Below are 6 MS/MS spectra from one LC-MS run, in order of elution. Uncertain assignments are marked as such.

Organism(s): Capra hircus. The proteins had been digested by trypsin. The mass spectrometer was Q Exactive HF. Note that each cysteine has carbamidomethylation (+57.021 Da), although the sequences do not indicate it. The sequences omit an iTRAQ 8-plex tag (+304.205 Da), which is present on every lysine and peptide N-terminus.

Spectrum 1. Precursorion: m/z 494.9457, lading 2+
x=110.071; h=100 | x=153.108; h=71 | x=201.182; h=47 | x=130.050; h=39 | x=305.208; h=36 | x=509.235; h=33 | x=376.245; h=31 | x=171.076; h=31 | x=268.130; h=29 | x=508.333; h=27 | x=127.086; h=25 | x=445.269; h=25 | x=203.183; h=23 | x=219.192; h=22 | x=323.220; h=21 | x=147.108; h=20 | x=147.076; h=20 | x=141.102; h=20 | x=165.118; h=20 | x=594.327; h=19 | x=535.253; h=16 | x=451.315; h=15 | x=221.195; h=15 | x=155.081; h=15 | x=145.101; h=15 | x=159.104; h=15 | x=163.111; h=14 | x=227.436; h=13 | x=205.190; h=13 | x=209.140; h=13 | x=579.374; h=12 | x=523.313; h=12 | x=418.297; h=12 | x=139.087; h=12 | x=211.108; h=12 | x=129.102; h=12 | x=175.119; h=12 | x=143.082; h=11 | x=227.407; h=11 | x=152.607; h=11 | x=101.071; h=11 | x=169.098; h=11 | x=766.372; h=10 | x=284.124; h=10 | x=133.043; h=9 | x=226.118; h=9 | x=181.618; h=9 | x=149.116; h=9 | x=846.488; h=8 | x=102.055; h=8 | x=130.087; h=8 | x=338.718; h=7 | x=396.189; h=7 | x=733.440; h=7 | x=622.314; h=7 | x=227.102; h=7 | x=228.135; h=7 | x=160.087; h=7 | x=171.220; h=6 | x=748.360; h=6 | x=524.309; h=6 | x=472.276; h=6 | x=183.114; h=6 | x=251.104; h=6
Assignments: nothing assigned
Matches: unknown

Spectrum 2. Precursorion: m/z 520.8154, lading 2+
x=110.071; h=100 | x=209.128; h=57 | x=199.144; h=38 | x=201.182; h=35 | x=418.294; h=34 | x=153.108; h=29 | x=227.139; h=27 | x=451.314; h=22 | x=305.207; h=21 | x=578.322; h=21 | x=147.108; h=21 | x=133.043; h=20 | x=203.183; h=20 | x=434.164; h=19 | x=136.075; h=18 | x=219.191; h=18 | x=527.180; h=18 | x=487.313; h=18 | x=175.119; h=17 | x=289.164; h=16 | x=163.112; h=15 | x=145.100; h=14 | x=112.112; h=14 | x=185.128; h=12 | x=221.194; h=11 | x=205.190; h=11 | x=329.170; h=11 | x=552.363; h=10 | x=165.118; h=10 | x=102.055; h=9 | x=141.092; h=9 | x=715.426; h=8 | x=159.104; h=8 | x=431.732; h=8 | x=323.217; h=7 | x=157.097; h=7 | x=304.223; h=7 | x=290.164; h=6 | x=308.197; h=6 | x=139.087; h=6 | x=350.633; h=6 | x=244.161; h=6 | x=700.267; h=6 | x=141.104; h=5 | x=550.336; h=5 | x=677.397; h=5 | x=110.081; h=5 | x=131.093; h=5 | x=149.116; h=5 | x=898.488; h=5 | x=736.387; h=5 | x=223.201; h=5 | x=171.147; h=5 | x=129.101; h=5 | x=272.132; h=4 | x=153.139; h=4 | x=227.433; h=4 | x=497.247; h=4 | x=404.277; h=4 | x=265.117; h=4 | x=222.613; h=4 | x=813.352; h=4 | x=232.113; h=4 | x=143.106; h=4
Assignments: nothing assigned
Matches: no reliable match

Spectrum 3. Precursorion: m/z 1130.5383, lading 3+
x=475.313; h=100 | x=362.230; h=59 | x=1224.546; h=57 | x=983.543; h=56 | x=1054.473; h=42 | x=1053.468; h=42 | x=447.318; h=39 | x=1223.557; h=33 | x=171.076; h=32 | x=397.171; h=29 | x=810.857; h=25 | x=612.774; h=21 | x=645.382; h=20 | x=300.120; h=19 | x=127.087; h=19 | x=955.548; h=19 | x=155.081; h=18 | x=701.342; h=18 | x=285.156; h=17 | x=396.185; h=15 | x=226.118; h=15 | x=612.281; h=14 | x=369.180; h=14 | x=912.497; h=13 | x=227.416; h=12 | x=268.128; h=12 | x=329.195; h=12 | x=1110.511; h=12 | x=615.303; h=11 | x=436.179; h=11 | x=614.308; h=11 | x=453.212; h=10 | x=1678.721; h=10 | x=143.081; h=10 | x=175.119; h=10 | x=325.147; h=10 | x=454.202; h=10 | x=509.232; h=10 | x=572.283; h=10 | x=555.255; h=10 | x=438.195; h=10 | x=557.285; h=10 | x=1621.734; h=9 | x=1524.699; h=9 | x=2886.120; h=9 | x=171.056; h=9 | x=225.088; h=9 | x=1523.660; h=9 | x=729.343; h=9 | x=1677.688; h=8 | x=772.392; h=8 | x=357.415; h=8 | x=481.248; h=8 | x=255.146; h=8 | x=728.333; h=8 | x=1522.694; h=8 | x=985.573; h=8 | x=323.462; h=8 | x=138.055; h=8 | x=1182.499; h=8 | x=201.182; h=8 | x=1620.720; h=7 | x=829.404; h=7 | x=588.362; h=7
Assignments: nothing assigned
Matches: unassigned

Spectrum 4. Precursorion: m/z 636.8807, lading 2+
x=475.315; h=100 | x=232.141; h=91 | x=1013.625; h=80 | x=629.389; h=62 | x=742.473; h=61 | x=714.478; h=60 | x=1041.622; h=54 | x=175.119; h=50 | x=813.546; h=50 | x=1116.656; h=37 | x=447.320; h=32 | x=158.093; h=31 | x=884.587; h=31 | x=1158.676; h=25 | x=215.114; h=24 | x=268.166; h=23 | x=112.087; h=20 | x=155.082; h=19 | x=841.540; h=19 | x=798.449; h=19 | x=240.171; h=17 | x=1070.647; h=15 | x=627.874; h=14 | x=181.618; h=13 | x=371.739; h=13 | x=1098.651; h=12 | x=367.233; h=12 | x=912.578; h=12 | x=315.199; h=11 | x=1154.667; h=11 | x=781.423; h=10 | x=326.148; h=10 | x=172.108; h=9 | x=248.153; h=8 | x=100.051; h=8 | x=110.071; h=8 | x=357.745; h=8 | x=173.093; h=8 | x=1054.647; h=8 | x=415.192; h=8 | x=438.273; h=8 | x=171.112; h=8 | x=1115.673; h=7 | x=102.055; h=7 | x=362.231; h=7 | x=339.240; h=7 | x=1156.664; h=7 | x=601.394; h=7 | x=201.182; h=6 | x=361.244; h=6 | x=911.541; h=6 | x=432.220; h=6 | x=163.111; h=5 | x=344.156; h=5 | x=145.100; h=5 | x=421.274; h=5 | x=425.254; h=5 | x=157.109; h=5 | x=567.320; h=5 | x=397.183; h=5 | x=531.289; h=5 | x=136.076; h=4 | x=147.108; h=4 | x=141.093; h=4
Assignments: nothing assigned
Matches: no reliable match

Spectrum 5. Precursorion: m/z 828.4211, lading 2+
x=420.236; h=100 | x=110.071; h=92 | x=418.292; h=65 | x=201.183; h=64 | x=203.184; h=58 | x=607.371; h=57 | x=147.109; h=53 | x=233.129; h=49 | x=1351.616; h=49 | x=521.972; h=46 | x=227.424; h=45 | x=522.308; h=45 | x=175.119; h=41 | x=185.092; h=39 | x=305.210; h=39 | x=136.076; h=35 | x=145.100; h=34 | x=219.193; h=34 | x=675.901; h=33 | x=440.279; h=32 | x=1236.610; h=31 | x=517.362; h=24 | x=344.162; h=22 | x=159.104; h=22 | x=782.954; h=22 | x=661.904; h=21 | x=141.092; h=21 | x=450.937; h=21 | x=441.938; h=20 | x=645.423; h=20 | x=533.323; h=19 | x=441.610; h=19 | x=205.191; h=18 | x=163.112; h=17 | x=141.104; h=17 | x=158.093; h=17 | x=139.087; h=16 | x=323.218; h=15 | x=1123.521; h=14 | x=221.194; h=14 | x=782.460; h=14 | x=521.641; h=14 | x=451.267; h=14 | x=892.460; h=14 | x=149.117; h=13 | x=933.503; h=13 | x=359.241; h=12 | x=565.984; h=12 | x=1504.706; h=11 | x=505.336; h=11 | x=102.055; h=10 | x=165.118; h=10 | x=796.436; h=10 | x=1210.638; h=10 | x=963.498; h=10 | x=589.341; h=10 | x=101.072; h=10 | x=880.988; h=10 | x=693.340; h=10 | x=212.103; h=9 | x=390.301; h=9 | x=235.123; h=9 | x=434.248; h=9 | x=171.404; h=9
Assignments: 175.119 (y1 +R), 359.241 (y3 +AL), 963.498 (y8), 1123.521 (y9 +C), 1236.610 (y10 +L), 420.236 (b1 +D), 533.323 (b2 +L), 693.340 (b3 +C), 892.460 (b5 +AQ), 158.093 (y1-NH3), 1351.616 (b9-NH3), 505.336 (a2), 101.072 (imm Q), 102.055 (imm E), 305.210 (intact tag)
Matches:
#1 DLCAQEFEALR	75%
#2 anything else	25%

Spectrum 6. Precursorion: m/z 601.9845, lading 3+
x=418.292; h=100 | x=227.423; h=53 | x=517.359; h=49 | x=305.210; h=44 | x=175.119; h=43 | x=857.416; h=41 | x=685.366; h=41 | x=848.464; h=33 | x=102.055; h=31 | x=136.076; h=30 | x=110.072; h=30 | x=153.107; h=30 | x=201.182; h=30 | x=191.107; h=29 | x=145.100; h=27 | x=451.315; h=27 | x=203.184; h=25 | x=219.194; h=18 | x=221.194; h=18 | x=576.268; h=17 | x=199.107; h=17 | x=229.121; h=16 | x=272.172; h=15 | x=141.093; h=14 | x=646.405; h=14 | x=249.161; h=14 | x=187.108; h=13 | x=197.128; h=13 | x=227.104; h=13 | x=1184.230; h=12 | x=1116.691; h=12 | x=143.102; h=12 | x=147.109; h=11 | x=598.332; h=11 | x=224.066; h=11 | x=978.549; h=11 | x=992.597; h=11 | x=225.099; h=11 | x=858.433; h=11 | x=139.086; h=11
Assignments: 175.119 (y1 +R), 598.332 (y4 +FYI), 685.366 (y5 +S), 857.416 (y7 +GD), 418.292 (b1 +I), 517.359 (b2 +V), 646.405 (b3 +E), 848.464 (b5 +SD), 102.055 (imm E), 136.076 (imm Y), 305.210 (intact tag)
Matches:
#1 IVESDVGDSFYIR	95%
Elemental formula: C74[13C]7H126N19[15N]O26; Error: -2.2 ppm; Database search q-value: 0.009